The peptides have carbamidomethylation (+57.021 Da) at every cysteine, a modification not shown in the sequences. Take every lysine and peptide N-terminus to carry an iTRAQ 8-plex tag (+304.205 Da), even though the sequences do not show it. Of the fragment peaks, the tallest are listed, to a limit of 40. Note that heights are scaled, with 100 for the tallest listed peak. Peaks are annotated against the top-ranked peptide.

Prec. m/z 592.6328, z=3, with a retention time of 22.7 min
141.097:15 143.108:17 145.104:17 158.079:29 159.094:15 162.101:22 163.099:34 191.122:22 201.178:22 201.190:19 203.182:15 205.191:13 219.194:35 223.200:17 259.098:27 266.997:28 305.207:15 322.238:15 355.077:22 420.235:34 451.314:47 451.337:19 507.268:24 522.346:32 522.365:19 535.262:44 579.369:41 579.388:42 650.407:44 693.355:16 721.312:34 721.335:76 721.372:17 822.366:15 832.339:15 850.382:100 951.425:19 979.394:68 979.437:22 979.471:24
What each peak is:
- y(1)+, 451.314
- y(2)+, 522.346
- y(3)+, 579.369
- y(4)+, 650.407
- b(1)+, 420.235
- b(2)+, 535.262
- b(4)+, 721.335
- b(5)+, 850.382
- b(6)+, 979.394
- b(5)-H2O+, 832.339
- a(2)+, 507.268
- a(5)+, 822.366
- intact tag, 305.207
Ranked matches:
1. DDGEEEFAGAK: 0.99
Modified residues: only the fixed ones
Chemical formula: C62[13C]14H118N18[15N]2O28
Share of listed intensity explained: 48%
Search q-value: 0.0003
From protein: DBC1/CARP1 catalytically inactive NUDIX hydrolase domain-containing protein (CCAR2, A0ABI8A8M2)
Position in protein: 652-662
Species: Felis catus
Observed mass: 1774.877 Da
Order not fixed by the main ion series: G3-E4

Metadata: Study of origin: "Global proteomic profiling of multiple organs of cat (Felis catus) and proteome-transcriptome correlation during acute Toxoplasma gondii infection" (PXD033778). Taxon: Felis catus. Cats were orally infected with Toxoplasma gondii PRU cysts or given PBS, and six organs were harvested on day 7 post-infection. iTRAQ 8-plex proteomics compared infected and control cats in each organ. The protein sample was treated with trypsin for digestion. The instrument was TripleTOF 5600.